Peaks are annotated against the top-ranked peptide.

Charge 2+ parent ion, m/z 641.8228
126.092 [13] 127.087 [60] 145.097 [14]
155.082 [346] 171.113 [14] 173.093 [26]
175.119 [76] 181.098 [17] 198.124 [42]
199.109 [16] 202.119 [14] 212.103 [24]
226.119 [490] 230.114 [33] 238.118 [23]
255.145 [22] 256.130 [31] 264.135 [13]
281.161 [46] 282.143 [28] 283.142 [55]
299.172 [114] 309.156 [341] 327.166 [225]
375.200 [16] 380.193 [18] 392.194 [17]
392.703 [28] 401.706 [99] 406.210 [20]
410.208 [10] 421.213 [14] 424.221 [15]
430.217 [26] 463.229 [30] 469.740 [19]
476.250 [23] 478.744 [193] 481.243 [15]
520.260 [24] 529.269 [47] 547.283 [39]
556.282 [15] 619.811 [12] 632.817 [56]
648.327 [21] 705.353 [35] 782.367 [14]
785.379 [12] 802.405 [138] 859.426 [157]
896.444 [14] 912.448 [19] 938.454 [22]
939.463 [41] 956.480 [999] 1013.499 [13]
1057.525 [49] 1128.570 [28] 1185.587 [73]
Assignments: y1 175.119, y3 375.200, y4 476.250, y5 547.283, y6 648.327, y7 705.353, y8 802.405, y8(2+) 401.706, y9 859.426, y9(2+) 430.217, y10 956.480, y10(2+) 478.744, y11 1057.525, y11(2+) 529.269, y12 1128.570, y13 1185.587, b2 155.082, b3 226.119, b4 327.166, b5 424.221, b6 481.243, y8-17 785.379, y8-18(2+) 392.703, y9-18(2+) 421.213, y10-18(2+) 469.740, y11-18(2+) 520.260, b4-18 309.156, b5-18 406.210, b6-18 463.229, a2 127.087, a3 198.124, a4 299.172, precursor-18(2+) 632.817, AT-28 internal 145.097, TP-28 internal 171.113, AT internal 173.093, TP-18 internal 181.098, TP internal 199.109, GPG internal 212.103, GAT internal 230.114, TPG-18 internal 238.118, TPG internal 256.130
Top candidate: PGATPGPGTATAER [almost certain]
Modifications: none | Theoretical neutral mass: 1281.6313 Da | Precursor mass error: -0.2 ppm | Matched intensity: 91% | Precursor neutral mass: 1281.631 Da | Stretches of unproven order: A12-E13

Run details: The sample material stems from Homo sapiens. The sample: run type: fraction series; material: post-mortem brain tissue; clinical group: dementia; fraction: ERLIC fraction 06. Spectra were acquired by HCD fragmentation.